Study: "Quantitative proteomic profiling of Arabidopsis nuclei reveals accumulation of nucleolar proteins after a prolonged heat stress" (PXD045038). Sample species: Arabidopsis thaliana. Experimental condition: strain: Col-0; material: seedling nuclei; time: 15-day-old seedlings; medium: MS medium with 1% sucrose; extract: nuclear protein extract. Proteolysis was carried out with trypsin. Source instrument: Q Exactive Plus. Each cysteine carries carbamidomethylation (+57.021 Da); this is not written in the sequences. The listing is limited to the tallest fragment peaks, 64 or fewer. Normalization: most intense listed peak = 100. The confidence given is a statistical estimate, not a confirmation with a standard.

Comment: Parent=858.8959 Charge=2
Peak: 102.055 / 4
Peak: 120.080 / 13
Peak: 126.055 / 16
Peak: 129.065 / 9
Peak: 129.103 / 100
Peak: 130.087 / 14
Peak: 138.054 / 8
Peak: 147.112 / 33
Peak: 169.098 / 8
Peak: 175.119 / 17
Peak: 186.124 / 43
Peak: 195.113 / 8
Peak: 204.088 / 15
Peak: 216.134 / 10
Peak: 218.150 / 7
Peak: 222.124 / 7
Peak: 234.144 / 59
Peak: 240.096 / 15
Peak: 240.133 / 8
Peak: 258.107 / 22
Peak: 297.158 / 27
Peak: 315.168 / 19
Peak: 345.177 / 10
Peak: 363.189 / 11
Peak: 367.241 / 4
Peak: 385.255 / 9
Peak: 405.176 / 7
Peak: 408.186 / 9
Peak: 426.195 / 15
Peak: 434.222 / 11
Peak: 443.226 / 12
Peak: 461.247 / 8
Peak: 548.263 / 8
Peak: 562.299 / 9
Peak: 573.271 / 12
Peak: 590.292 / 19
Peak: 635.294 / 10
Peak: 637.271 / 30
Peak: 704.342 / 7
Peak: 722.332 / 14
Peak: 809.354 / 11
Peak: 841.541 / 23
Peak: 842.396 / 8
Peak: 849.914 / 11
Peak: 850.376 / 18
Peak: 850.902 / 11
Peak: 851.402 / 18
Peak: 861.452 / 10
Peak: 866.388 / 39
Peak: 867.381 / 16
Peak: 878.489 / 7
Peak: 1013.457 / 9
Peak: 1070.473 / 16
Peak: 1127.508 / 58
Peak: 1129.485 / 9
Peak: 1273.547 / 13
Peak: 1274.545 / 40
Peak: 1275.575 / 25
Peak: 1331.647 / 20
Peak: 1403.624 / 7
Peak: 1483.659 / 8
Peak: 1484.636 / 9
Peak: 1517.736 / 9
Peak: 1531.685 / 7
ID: GKEQFGGFGSSSNAESK (high, 99%)
PTMs: none
Formula: C72H109N21O28
Theoretical neutral mass: 1715.7751 Da
Cleavages seen: 15 of 16
Identified fragments: 102.055 -> imm(E) | 120.080 -> imm(F) | 129.103 -> y1-H2O | 130.087 -> y1-NH3 | 147.112 -> y1 | 169.098 -> b2-NH3 | 186.124 -> b2 | 216.134 -> y2-H2O | 234.144 -> y2 | 240.096 -> int EQ-H2O | 258.107 -> int EQ | 297.158 -> b3-H2O | 315.168 -> b3 | 345.177 -> y3-H2O | 363.189 -> y3 | 405.176 -> int EQF | 426.195 -> b4-NH3 | 434.222 -> y4 | 443.226 -> b4 | 548.263 -> y5 | 562.299 -> a5 | 573.271 -> b5-NH3 | 590.292 -> b5 | 635.294 -> y6 | 704.342 -> b7 | 722.332 -> y7 | 809.354 -> y8 | 850.376 -> precursor-NH3 2+ | 851.402 -> b8 | 866.388 -> y9 | 1013.457 -> y10 | 1070.473 -> y11 | 1127.508 -> y12 | 1274.545 -> y13 | 1483.659 -> b15 | 1531.685 -> y15